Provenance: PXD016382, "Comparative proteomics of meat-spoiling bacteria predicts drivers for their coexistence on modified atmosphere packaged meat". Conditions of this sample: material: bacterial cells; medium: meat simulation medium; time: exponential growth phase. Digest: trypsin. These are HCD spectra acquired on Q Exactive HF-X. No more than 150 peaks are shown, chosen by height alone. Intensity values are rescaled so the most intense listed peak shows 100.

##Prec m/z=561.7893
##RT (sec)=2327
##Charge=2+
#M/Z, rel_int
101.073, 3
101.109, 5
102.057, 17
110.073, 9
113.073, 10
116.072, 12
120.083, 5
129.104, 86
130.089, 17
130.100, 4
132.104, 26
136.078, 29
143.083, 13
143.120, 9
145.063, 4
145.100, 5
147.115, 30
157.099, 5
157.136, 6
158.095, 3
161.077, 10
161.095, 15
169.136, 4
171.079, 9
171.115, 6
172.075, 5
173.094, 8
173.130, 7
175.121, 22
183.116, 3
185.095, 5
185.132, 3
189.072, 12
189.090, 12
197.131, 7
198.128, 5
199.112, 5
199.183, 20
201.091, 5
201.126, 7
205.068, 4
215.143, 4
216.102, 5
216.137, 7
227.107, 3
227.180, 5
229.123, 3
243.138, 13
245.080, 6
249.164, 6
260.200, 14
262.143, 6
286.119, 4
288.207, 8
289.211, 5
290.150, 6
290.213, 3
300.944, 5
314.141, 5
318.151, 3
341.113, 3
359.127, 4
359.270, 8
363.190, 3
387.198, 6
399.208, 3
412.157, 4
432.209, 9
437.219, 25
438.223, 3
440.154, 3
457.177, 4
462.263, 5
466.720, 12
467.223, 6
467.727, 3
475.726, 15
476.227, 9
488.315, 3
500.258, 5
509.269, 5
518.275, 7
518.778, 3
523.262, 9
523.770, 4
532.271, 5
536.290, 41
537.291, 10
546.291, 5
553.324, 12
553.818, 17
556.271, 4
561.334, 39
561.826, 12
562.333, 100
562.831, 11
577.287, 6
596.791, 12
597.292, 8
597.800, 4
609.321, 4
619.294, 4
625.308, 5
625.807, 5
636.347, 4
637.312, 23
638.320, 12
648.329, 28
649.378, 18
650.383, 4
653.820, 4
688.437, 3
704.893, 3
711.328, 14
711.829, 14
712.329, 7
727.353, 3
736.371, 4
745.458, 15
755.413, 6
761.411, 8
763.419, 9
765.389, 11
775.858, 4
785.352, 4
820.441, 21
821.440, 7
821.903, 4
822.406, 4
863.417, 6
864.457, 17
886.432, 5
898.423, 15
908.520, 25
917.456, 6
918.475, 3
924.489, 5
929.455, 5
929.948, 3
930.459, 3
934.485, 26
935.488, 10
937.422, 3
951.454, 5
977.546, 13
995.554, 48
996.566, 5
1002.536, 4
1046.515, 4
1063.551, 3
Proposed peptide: STNGNIVFDR, 0.99
Mods: none
Precursor mass error: +15.6 ppm
Backbone bonds with an ion: 9 of 9
Taxon: Carnobacterium maltaromaticum
Order not fixed by the main ion series: none
Peak assignments:
120.083: immonium F
158.095: y(1)-NH3
161.095: a(2)
171.079: b(2)-H2O
175.121: y(1)
189.090: b(2)
286.119: int(NGN)
290.150: y(2)
437.219: y(3)
438.223: y(3) M+1
457.177: b(5)-NH3
509.269: y(9)-H2O++
518.275: y(9)++
518.778: y(9)++ M+1
536.290: y(4)
537.291: y(4) M+1
649.378: y(5)
650.383: y(5) M+1
763.419: y(6)
820.441: y(7)
821.440: y(7) M+1
917.456: y(8)-NH3
934.485: y(8)
935.488: y(8) M+1
Probably co-isolated: KSYGSLEVLK (2+), giving y(1) 147.115, b(2) 216.137, y(2) 260.200, y(3) 359.270, y(4) 488.315, b(5) 523.262, b(6) 636.347, y(6) 688.437, y(7) 745.458, b(7) 765.389, b(8) 864.457, y(8) 908.520, b(9) 977.546, y(9) 995.554